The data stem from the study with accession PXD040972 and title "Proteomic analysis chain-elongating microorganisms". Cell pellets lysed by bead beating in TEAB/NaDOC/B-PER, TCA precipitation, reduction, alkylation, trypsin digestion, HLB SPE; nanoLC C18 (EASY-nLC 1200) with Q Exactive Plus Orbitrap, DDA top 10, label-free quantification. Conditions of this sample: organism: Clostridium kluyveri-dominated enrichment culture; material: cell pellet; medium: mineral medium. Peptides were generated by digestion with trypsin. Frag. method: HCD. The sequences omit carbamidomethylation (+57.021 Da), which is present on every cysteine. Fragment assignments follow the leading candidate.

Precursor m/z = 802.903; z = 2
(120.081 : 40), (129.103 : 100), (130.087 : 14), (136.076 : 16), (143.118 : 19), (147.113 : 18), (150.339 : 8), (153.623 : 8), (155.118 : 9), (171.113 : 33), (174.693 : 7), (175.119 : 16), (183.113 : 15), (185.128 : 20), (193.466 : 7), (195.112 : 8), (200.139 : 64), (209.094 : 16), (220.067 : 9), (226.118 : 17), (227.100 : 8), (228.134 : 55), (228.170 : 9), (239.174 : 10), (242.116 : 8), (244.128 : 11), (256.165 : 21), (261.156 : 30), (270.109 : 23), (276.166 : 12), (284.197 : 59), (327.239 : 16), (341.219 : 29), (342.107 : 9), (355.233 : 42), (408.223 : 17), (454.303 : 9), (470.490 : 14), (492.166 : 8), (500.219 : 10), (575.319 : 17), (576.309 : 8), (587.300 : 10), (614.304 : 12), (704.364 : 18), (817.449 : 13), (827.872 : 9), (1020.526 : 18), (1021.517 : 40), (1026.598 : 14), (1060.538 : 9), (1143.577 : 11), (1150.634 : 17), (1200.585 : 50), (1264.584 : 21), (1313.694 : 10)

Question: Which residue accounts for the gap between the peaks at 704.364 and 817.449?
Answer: For a gap of 113.085, the match is leucine or isoleucine (L/I), with residue mass 113.084.

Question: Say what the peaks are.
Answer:
| m/z | ion |
|---|---|
| 175.119 | y1 |
| 276.166 | y2 |
| 575.319 | y5 |
| 704.364 | y6 |
| 817.449 | y7 |
| 1060.538 | y9 |
| 1264.584 | y11 |
| 228.134 | b2 |
| 341.219 | b3 |
| 1200.585 | y11-CH4SO |
| 200.139 | a2 |
| 284.197 | internal LIG |

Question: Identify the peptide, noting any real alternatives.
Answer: NLIGM(ox)NELEEAVTR
Confidence: 99%
Not ruled out: -

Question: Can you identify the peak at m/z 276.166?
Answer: That's y2 at m/z 276.166, in other words the last 2 residues (TR), charge 1+.

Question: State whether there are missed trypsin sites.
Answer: No.

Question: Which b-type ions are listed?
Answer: b2 and b3.

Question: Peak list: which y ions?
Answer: y1, y2, y5, y6, y7, y9 and y11.